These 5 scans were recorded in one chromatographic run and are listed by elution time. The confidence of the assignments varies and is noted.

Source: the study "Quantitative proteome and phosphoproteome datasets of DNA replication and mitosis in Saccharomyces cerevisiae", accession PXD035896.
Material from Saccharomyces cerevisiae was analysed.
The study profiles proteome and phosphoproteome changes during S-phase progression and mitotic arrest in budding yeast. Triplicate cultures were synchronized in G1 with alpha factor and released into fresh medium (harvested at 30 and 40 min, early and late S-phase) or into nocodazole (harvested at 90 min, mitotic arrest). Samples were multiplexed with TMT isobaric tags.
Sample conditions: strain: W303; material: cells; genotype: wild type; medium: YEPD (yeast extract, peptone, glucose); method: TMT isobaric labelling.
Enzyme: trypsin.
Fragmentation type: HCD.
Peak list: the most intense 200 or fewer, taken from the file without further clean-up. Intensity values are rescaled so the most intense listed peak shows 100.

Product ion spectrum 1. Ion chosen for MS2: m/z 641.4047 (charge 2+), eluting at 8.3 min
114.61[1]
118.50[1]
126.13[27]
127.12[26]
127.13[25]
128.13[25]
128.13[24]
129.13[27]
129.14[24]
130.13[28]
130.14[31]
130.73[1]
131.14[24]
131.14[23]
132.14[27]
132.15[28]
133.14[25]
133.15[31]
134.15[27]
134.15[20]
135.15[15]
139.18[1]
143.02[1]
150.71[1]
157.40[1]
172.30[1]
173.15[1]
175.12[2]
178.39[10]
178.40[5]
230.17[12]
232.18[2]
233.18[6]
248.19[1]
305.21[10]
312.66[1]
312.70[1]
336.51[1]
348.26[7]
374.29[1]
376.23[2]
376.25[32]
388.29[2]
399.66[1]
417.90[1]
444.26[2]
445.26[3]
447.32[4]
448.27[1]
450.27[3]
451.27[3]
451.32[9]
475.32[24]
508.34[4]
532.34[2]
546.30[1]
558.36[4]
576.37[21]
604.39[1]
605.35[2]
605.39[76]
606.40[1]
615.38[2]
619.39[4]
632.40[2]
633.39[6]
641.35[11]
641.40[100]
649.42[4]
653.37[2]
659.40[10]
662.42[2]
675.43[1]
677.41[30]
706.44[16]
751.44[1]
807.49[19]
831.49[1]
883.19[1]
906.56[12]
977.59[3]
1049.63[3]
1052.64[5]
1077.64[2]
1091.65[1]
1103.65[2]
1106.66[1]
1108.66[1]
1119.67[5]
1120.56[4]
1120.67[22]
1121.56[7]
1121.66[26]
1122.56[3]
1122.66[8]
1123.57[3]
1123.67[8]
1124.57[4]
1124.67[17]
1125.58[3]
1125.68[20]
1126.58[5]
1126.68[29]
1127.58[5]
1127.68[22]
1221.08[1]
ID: (tmtpro)-AVTTPGK(tmtpro) (40%)
Ions assigned:
451.32 → y1
508.34 → y2
605.39 → y3
706.44 → y4
807.49 → y5
906.56 → y6
376.25 → b1
475.32 → b2
576.37 → b3
677.41 → b4
831.49 → b6
558.36 → b3-H2O
659.40 → b4-H2O
348.26 → a1
447.32 → a2
649.42 → a4
632.40 → precursor-H2O^2
641.40 → precursor^2
305.21 → whole tag
126.13 → reporter
127.12 → reporter
127.13 → reporter
128.13 → reporter
128.13 → reporter
129.13 → reporter
129.14 → reporter
130.13 → reporter
130.14 → reporter
131.14 → reporter
131.14 → reporter
132.14 → reporter
132.15 → reporter
133.14 → reporter
133.15 → reporter
134.15 → reporter
134.15 → reporter
135.15 → reporter
606.40 → y3 M+1

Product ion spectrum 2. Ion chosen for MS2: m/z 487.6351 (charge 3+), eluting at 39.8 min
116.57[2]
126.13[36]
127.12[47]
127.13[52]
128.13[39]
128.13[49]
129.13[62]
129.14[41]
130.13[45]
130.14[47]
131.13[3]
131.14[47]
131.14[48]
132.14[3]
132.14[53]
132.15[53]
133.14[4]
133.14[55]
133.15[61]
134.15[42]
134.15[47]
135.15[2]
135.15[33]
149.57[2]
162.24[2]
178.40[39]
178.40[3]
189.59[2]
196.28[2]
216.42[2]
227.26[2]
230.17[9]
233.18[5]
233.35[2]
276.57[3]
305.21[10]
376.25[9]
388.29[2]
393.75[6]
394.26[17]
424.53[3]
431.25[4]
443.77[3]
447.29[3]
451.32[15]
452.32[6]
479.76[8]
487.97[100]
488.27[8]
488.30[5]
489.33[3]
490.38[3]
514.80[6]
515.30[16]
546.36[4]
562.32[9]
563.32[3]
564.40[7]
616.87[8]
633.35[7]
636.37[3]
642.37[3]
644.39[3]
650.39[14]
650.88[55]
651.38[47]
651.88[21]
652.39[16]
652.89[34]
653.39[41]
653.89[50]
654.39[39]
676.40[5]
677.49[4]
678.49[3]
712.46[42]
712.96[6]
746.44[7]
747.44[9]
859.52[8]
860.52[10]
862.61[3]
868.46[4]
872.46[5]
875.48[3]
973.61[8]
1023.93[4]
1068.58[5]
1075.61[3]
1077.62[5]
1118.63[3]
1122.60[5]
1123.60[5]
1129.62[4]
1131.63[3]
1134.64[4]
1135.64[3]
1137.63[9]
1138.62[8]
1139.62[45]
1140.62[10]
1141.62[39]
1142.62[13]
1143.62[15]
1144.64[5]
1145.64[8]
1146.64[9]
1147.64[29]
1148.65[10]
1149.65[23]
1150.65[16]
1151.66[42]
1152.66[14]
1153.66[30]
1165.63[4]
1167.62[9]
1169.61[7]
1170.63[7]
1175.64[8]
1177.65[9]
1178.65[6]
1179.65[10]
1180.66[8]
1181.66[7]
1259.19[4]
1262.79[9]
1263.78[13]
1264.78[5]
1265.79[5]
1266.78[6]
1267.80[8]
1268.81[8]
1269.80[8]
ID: unassigned

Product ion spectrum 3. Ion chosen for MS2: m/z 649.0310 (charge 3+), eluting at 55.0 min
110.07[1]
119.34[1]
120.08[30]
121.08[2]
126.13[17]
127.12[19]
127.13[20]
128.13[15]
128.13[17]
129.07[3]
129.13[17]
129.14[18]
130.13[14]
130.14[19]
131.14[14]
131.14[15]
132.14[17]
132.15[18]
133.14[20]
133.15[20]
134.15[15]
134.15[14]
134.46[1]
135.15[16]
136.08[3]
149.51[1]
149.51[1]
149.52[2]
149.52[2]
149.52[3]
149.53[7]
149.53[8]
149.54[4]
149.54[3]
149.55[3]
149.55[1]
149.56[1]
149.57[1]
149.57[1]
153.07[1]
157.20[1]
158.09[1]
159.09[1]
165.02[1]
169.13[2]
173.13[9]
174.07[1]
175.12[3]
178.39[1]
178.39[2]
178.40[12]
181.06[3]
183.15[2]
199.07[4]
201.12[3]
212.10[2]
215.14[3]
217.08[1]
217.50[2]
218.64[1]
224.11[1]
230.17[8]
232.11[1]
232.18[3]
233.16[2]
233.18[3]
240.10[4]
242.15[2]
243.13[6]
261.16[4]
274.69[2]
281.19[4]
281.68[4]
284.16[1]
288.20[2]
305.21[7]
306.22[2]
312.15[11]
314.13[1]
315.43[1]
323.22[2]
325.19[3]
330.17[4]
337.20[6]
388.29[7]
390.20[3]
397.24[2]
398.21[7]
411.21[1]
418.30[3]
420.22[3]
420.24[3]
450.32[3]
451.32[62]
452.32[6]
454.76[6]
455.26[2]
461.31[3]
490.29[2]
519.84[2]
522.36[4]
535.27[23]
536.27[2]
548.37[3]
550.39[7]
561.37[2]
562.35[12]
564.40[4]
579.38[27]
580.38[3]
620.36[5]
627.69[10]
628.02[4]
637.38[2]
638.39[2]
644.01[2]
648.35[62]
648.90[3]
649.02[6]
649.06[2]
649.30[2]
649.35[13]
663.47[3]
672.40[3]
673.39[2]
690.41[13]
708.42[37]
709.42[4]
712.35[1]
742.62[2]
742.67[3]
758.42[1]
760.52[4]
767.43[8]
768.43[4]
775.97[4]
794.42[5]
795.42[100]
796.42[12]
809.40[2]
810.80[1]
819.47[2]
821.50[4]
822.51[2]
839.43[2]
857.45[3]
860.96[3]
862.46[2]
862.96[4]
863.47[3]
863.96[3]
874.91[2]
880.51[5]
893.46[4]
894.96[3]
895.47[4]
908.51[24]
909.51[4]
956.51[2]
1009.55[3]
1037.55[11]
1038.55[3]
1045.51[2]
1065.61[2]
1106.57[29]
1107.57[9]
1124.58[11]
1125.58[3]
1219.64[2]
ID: (tmtpro)-DDIFLESIEQK(tmtpro) (99%)
Formula: C75[13C]14H143N15[15N]4O28
Precursor mass error: +0.5 ppm
Explained intensity: 69%
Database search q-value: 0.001
Ions assigned:
451.32 → y1
579.38 → y2
708.42 → y3
821.50 → y4
420.24 → b1
535.27 → b2
795.42 → b4
908.51 → b5
1037.55 → b6
1124.58 → b7
561.37 → y2-H2O
562.35 → y2-NH3
281.68 → y2-NH3^2
690.41 → y3-H2O
1106.57 → b7-H2O
620.36 → a3
767.43 → a4
880.51 → a5
1009.55 → a6
173.13 → internal SI-CO
199.07 → internal ES-H2O
201.12 → internal SI
215.14 → internal LE-CO
217.08 → internal ES
233.16 → internal IF-CO
243.13 → internal LE
261.16 → internal IF
312.15 → internal LES-H2O
330.17 → internal LES
390.20 → internal FLE
120.08 → F immonium
305.21 → whole tag
126.13 → reporter
127.12 → reporter
127.13 → reporter
128.13 → reporter
128.13 → reporter
129.13 → reporter
129.14 → reporter
130.13 → reporter
130.14 → reporter
131.14 → reporter
131.14 → reporter
132.14 → reporter
132.15 → reporter
133.14 → reporter
133.15 → reporter
134.15 → reporter
134.15 → reporter
135.15 → reporter
121.08 → F immonium M+1
306.22 → whole tag M+1
452.32 → y1 M+1
536.27 → b2 M+1
580.38 → y2 M+1
709.42 → y3 M+1
768.43 → a4 M+1
796.42 → b4 M+1
822.51 → y4 M+1
909.51 → b5 M+1
1038.55 → b6 M+1
1107.57 → b7-H2O M+1
1125.58 → b7 M+1

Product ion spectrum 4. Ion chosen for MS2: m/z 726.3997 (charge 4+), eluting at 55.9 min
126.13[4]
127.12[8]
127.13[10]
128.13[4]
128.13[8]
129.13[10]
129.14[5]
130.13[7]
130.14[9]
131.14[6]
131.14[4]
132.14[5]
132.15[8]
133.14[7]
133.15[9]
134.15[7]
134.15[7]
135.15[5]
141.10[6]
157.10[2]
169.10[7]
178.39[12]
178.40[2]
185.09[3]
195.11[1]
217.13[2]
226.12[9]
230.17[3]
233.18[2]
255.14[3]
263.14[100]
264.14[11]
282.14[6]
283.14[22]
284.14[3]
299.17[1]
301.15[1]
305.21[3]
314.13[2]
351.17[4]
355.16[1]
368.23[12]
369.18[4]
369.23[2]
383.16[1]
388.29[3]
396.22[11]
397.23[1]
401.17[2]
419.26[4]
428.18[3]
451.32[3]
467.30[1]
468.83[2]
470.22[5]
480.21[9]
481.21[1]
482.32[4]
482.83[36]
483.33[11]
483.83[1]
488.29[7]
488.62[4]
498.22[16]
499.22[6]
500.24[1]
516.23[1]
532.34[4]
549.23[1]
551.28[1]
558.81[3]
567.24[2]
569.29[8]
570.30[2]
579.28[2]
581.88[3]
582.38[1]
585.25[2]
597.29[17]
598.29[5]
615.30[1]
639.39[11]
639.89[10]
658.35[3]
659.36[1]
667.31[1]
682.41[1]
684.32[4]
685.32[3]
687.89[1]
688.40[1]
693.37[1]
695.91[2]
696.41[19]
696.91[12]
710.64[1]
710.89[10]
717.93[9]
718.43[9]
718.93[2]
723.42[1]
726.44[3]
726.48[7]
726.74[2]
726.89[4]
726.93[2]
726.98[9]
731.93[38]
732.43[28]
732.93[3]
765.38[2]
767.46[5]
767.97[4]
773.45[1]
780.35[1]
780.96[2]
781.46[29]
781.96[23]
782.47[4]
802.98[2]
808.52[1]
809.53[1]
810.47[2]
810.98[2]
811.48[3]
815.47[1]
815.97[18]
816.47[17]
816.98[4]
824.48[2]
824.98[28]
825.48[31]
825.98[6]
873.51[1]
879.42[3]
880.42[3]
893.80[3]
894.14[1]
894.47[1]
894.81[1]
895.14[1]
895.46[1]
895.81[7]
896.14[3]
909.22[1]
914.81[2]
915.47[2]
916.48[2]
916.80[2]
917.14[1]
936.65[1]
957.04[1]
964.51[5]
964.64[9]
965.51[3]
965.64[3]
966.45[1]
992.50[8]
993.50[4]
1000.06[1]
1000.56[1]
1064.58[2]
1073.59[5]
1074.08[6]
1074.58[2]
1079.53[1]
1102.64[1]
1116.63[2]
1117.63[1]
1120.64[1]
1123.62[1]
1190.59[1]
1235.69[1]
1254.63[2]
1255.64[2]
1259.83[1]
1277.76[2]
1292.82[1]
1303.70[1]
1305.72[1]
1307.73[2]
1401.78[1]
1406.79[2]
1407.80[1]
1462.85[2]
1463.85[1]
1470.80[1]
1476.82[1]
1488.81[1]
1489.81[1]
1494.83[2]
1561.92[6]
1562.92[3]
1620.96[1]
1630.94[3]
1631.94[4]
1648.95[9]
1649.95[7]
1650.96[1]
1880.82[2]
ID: not identified

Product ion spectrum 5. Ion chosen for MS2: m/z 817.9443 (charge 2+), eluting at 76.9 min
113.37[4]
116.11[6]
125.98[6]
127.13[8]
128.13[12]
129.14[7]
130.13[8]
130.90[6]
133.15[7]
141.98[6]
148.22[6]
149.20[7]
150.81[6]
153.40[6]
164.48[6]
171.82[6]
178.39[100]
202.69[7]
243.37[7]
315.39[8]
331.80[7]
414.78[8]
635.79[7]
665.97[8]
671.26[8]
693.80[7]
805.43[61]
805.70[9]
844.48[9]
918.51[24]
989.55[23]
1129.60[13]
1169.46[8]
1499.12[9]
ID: unassigned